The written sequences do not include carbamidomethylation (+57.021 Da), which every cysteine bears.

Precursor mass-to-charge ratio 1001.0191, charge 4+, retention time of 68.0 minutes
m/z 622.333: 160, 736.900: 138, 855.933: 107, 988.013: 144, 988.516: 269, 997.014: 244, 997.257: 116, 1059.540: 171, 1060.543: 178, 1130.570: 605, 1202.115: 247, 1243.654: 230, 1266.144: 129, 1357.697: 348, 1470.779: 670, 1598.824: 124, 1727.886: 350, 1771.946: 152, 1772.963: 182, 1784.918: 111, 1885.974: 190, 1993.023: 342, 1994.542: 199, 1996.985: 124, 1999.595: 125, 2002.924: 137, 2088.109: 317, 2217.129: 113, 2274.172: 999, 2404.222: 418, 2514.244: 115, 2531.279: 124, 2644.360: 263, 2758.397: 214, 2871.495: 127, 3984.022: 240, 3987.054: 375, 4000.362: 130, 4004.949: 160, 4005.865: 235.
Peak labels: 1772.963 y15, 988.013 y17^2+, 2088.109 y18, 2217.129 y19, 2274.172 y20, 1202.115 y21^2+, 2531.279 y22, 1266.144 y22^2+, 2644.360 y23, 2758.397 y24, 2871.495 y25, 1059.540 b10, 1130.570 b11, 1243.654 b12, 622.333 b12^2+, 1357.697 b13, 1470.779 b14, 1598.824 b15, 1727.886 b16, 1784.918 b17, 2514.244 y22-NH3, 855.933 b16-NH3^2+, 988.516 y17^2+ M+1, 1060.543 b10 M+1
Hits:
  GQMVKPFEAAALNLQEGEISDPIESEFGYHIIQLVK, very likely
Share of listed intensity explained: 65%
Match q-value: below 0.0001
Measured neutral mass: 4000.047 Da
Residues the ladder does not order: G1-A10, S20-D21, P22-K36

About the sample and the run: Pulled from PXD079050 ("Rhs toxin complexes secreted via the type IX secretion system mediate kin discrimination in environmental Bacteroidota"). The sample comes from Chryseobacterium nematophagum. The study asks how Rhs toxin complexes (RtnA, RtnB, RtnC) of Chryseobacterium nematophagum are secreted and whether secretion depends on the type IX secretion system. Culture supernatant proteins (secretomes) from wild type and a T9SS mutant were compared by label-free proteomics, three replicates each. Sample details: material: culture supernatant (secreted proteins); time: overnight culture; extract: TCA precipitation. The proteins were cleaved with trypsin. The instrument was timsTOF HT.